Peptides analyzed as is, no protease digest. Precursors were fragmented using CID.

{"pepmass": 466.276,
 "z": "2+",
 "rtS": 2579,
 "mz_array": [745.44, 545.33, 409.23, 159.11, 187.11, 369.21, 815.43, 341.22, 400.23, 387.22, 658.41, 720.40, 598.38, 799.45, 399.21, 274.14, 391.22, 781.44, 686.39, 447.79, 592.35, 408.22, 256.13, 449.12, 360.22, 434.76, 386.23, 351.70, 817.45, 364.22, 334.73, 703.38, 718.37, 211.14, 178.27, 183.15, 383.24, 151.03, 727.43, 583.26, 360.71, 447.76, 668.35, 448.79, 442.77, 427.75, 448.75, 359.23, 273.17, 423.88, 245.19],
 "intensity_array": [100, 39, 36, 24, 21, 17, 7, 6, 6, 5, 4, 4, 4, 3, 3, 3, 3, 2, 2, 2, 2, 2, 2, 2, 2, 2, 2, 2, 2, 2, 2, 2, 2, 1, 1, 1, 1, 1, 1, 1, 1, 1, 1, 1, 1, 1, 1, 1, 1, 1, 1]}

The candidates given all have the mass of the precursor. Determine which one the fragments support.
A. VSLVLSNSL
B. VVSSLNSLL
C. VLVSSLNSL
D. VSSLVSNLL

Answer: D

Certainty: 0.95
Fragment annotation: y7 (745.44) | y5 (545.33) | a2 (159.11) | b2 (187.11) | b4-H2O (369.21) | y3-H2O (341.22) | b4 (387.22) | y6 (658.41) | b3 (274.14) | b3-H2O (256.13) | y7-H2O (727.43) | y3 (359.23) | y2 (245.19)